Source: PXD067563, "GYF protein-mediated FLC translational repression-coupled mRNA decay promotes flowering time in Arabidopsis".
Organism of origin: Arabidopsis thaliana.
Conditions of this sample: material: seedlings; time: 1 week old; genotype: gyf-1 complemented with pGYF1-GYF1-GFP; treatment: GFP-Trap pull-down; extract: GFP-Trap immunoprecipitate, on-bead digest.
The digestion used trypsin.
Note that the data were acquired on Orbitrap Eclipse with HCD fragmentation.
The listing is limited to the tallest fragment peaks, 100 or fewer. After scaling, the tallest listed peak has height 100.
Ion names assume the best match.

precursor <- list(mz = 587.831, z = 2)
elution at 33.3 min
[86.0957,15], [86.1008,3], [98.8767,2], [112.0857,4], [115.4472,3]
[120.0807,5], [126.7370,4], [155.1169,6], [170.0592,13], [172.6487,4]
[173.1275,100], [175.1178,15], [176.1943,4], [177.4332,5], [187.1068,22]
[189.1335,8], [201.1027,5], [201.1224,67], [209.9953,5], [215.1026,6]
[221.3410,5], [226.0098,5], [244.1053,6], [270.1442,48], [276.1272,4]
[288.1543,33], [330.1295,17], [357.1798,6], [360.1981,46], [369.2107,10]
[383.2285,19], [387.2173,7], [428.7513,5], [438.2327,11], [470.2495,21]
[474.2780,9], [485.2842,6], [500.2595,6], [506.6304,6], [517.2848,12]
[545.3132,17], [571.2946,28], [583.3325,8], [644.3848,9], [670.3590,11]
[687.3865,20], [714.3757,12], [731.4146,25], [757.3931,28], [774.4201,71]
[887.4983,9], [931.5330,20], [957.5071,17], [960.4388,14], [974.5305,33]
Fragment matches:
  175.1178 y1
  545.3132 y4
  644.3848 y5
  731.4146 y6
  887.4983 y7
  974.5305 y8
  201.1224 b2
  288.1543 b3
  714.3757 y6-NH3
  957.5071 y8-NH3
  270.1442 b3-H2O
  173.1275 a2
  187.1068 int SV
  86.0957 Imm-L/I
  112.0857 Imm-R-NH3
Best candidate: SISRSVIQER - near certain, 99%
Modified residues: none
Formula: C48H87N17O17
Intensity explained: 47%
Observed mass: 1173.647 Da
Stretches of unproven order: S1-I2, I7-E9